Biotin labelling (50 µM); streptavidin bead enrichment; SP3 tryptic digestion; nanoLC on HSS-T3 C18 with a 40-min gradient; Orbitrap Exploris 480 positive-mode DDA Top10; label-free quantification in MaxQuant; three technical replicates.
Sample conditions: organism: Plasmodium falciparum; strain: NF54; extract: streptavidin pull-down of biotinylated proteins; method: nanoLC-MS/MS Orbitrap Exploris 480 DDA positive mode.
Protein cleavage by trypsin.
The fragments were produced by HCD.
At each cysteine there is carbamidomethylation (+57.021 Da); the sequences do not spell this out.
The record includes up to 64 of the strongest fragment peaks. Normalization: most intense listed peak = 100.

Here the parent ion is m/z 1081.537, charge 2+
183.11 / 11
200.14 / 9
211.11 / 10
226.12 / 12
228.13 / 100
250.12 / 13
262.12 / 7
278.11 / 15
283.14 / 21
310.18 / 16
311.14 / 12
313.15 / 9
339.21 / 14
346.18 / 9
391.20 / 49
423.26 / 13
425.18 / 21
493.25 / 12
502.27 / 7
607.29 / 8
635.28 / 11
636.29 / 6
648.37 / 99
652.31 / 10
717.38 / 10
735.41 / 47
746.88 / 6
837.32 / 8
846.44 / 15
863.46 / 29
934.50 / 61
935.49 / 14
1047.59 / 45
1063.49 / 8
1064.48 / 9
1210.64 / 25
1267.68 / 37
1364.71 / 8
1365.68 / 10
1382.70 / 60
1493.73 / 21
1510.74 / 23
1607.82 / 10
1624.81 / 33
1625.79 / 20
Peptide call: INYFNQN[Deamidated]GYLAQSPQLYK
How sure: near certain, 99%
PTMs: deamidation on N7
Elemental formula: C100H144N24O30
Calculated monoisotopic mass: 2161.0480 Da
Explained intensity: 87%
Backbone bonds with an ion: 14 of 17
Neutral mass: 2161.059 Da
Order not fixed by the main ion series: I1-N2, P14-Q15, Y17-K18
Peak labels: y2 310.18 | y3 423.26 | y5 648.37 | y6 735.41 | y7 863.46 | y8 934.50 | y9 1047.59 | y10 1210.64 | y11 1267.68 | y12 1382.70 | y13 1510.74 | y14 1624.81 | b2 228.13 | b3 391.20 | b5 652.31 | y7-NH3 846.44 | y12-H2O 1364.71 | y12-NH3 1365.68 | y13-NH3 1493.73 | y13-H2O 2+ 746.88 | b2-NH3 211.11 | b5-NH3 635.28 | a2 200.14 | PQ internal 226.12 | NY-CO internal 250.12 | FN internal 262.12 | NY internal 278.11 | YF-CO internal 283.14 | YF internal 311.14 | PQL internal 339.21 | NYF internal 425.18 | PQLY internal 502.27